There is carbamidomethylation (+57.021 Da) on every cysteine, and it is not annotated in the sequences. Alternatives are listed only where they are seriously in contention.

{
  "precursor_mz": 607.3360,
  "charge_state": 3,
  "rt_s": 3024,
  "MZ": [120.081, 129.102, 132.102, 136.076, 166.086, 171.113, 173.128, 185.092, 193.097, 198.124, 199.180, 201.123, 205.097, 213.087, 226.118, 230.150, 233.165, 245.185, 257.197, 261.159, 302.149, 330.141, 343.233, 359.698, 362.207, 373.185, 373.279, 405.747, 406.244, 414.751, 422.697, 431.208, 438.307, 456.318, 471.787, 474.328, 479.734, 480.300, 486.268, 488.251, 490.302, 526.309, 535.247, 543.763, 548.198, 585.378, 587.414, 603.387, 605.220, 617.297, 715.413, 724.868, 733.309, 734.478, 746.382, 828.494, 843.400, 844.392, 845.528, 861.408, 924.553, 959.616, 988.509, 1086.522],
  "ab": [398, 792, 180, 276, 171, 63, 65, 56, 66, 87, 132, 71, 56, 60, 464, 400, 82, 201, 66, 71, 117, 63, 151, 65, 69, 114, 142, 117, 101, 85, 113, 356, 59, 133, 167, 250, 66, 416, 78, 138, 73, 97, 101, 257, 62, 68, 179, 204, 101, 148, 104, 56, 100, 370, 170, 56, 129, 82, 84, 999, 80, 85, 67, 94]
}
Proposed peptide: KKGPDGYDPQFITKLL
Probability correct: 0.99
Chemical formula: C85H134N20O24
Calculated mass: 1818.9880 Da
Matched intensity: 76%
Backbone bonds with an ion: 10 of 15
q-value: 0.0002
Protein: Helicase MOV-10 (MOV10, Q9HCE1)
Protein's organism: Homo sapiens
Order not fixed by the main ion series: G3-Y7
Ion assignments: y1 (132.102), y2 (245.185), y3 (373.279), y4 (474.328), y5 (587.414), y6 (734.478), y8^2 (480.300), b2 (257.197), b2^2 (129.102), b7 (746.382), b8 (861.408), b8^2 (431.208), b9^2 (479.734), b10 (1086.522), b10^2 (543.763), b11^2 (617.297), y4-H2O (456.318), y8-NH3^2 (471.787), b8-H2O (843.400), b8-NH3^2 (422.697), b10-NH3^2 (535.247), internal PD-CO (185.092), internal PQ-CO (198.124), internal PD (213.087), internal PQ (226.118), internal TK (230.150), internal FI-CO (233.165), internal FI (261.159), internal ITK (343.233), internal FIT (362.207), internal PQF (373.185), internal PQFI (486.268), internal FITK (490.302), internal PDGYD (548.198), internal PQFITK (715.413), immonium F (120.081), immonium Y (136.076)

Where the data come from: Taxon: Homo sapiens. Sample conditions: strain: HEK 293T; extract: chymotrypsin digest. Proteins were subjected to digestion with chymotrypsin. Spectra from Q Exactive, fragmentation method HCD.